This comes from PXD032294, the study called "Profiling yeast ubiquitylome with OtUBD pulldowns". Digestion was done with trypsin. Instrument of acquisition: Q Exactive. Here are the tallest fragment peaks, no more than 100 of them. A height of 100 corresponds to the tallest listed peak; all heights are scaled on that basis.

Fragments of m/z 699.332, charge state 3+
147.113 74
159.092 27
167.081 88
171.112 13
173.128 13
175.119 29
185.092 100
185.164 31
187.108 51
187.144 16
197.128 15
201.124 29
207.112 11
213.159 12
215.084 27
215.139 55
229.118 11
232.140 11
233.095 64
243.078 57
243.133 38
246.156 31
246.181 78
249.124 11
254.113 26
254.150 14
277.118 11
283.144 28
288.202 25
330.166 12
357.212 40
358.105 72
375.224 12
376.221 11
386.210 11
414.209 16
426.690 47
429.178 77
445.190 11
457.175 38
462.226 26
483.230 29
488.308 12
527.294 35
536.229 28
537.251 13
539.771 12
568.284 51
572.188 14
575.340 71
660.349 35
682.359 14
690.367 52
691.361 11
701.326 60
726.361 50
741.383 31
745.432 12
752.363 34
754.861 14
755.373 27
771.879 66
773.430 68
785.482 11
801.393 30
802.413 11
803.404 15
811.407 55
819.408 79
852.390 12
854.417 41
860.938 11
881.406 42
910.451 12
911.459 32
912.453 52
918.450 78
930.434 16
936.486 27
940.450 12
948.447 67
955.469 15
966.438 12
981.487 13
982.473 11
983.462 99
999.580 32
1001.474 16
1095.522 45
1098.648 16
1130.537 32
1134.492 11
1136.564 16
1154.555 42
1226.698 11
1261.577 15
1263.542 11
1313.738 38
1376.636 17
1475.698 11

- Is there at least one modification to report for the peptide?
  The answer is no.

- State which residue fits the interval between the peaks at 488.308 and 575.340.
  Between the peaks lies a gap of 87.032, matching serine (S), for which the residue mass is 87.032.

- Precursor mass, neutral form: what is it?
  Evaluating 3 × (m/z − 1.00728) gives 2094.974 Da.

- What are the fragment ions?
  [(147.113, "y1"), (246.181, "y2"), (375.224, "y3"), (488.308, "y4"), (575.340, "y5"), (690.367, "y6"), (819.408, "y7"), (948.447, "y8"), (1095.522, "y9"), (754.861, "y12++"), (811.407, "y13++"), (860.938, "y14++"), (918.450, "y15++"), (1001.474, "b8"), (357.212, "y3-H2O"), (801.393, "y7-H2O"), (930.434, "y8-H2O"), (243.078, "b2-H2O"), (358.105, "b3-H2O"), (457.175, "b4-H2O"), (726.361, "b6-H2O"), (854.417, "b7-H2O"), (983.462, "b8-H2O"), (1130.537, "b9-H2O"), (852.390, "b14-H2O++"), (966.438, "b16-H2O++"), (233.095, "a2"), (330.166, "SLE internal"), (414.209, "RQE internal"), (445.190, "EDSL internal"), (527.294, "LRQE internal")]

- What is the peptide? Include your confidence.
  - EMDVLRQEFEEDSLEVK	0.99

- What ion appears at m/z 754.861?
  m/z 754.861 corresponds to y12++, i.e. the last 12 residues (RQEFEEDSLEVK), charge 2+.

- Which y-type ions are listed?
  y1, y2, y3, y4, y5, y6, y7, y8, y9, y12, y13, y14 and y15.